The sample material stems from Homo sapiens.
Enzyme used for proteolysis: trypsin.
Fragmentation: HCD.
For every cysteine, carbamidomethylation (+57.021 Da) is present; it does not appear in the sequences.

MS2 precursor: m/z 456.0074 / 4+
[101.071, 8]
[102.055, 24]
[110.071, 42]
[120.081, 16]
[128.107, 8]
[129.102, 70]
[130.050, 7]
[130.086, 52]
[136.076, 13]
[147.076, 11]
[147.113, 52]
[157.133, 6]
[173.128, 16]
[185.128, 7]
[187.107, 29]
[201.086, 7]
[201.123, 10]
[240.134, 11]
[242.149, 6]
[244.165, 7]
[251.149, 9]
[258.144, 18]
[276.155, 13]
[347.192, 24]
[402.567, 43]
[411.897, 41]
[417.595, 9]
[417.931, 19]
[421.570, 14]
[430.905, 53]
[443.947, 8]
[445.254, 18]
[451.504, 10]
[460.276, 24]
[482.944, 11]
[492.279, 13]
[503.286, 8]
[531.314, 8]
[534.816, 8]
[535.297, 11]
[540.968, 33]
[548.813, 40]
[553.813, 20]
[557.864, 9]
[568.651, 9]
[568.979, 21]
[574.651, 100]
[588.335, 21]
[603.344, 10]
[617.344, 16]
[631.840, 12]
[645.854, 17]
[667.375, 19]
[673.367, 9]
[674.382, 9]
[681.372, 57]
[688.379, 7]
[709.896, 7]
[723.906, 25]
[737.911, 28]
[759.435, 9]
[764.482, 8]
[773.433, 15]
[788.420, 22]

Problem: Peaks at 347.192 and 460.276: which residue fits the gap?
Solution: The peaks are 113.084 apart, matching leucine or isoleucine (L/I) with residue mass 113.084.

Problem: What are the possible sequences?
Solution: {"VTGLNRRELGHGALAEK": "99%"}

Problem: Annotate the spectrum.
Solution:
- y1, 147.113
- y2, 276.155
- y3, 347.192
- y4, 460.276
- y5, 531.314
- y6, 588.335
- y15^3+, 540.968
- y16^3+, 574.651
- b2, 201.123
- b3, 258.144
- b10^2+, 548.813
- b11^2+, 617.344
- b11^3+, 411.897
- b12^2+, 645.854
- b12^3+, 430.905
- b13^2+, 681.372
- b14^2+, 737.911
- b14^3+, 492.279
- b15^2+, 773.433
- y1-18, 129.102
- y1-17, 130.086
- b3-18, 240.134
- a2, 173.128
- parent-18^4+, 451.504
- int AL-28, 157.133
- int AL, 185.128
- int AE, 201.086
- int GAL, 242.149
- immonium E, 102.055
- immonium H, 110.071

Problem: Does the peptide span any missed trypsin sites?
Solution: 2 altogether: after R6 and R7.

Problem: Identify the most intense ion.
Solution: The m/z 574.651 peak is y16^3+, meaning the last 16 residues (TGLNRRELGHGALAEK), charge 3+.

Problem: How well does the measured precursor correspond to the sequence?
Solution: m/z calculated: 456.0077. Resulting error: -0.6 ppm.